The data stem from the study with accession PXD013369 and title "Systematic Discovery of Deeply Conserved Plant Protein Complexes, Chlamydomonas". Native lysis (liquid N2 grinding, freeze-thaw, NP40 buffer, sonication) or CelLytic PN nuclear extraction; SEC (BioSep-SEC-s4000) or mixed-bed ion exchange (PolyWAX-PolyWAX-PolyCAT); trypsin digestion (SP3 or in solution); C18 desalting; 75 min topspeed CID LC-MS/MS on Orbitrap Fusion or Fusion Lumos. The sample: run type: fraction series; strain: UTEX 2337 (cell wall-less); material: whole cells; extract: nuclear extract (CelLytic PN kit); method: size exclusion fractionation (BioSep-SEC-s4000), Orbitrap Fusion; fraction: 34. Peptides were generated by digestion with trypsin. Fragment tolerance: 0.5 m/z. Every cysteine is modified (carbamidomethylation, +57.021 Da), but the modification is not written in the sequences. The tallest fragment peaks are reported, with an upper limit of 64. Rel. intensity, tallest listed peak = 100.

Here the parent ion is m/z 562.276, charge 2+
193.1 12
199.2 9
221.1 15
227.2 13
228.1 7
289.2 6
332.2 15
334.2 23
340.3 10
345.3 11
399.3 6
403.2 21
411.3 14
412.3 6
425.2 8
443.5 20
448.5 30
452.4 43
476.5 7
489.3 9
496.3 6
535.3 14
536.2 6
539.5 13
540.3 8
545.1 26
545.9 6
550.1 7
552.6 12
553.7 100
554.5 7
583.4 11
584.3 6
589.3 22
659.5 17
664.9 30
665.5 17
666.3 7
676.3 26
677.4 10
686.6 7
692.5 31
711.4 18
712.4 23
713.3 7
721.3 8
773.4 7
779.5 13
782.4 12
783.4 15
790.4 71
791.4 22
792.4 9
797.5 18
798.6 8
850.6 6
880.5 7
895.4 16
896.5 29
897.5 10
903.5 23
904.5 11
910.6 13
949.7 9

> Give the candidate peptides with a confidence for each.
GYINSWANAK
P(correct): 0.99
Other possibilities: none in contention

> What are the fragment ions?
m/z 553.7: p-H2O++
m/z 790.4: y7+
m/z 452.4: y8++
m/z 676.3: y6+
m/z 334.2: b3+
m/z 903.5: y8+
m/z 791.4: y7+ isotope
m/z 589.3: y5+
m/z 403.2: y4+
m/z 221.1: b2+
m/z 332.2: y3+
m/z 535.3: b5+
m/z 193.1: a2+
m/z 904.5: y8+ isotope
m/z 677.4: y6+ isotope
m/z 721.3: b6+
m/z 773.4: y7-NH3+
m/z 536.2: b5+ isotope

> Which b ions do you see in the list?
b2, b3, b5 and b6.